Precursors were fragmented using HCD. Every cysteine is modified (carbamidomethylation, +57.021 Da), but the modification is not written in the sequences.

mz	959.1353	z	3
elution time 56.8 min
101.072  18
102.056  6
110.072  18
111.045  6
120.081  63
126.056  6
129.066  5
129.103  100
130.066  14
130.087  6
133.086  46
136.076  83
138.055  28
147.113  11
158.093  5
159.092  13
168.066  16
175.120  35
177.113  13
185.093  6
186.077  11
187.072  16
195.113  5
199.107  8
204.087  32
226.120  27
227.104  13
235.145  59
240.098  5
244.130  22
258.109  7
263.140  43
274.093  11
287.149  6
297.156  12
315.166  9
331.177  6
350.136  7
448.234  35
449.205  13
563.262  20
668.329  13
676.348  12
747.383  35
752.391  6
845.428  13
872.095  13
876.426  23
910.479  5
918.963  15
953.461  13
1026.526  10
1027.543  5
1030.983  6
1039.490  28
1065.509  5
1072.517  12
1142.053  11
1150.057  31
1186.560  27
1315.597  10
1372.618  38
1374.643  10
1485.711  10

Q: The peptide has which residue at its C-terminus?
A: R = arginine.

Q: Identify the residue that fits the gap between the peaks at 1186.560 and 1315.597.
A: It works out to 129.037, which fits glutamate (E) (residue mass 129.043).

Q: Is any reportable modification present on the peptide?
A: Negative.

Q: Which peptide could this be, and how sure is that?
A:
1. VYADKPETTKEQLGEFYEALDCLR: 99%

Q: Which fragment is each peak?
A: {"Q immonium": 101.072, "E immonium": 102.056, "F immonium": 120.081, "Y immonium": 136.076, "y1-NH3": 158.093, "y1": 175.120, "int AD": 187.072, "int PE-CO": 199.107, "int PE": 227.104, "a2": 235.145, "int EQ-H2O": 240.098, "int DK": 244.130, "int EQ": 258.109, "b2": 263.140, "int ADK": 315.166, "int YAD": 350.136, "y3": 448.234, "b4": 449.205, "y4": 563.262, "y5": 676.348, "y6": 747.383, "b13++": 752.391, "b15++": 845.428, "y7": 876.426, "b16++": 918.963, "precursor-NH3+++": 953.461, "y8": 1039.490, "y19++": 1150.057, "y9": 1186.560, "y10": 1315.597, "y11": 1372.618, "y12": 1485.711}

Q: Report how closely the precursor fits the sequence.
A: From the calculated m/z, 959.1321, an error of +3.3 ppm follows.

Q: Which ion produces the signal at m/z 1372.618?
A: The m/z 1372.618 peak is y11, meaning the last 11 residues (GEFYEALDCLR), charge 1+.

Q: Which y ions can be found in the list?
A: y1, y3, y4, y5, y6, y7, y8, y9, y10, y11, y12 and y19.

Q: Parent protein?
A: Alpha-1-acid glycoprotein 1 (ORM1, P02763), residues 144 to 167.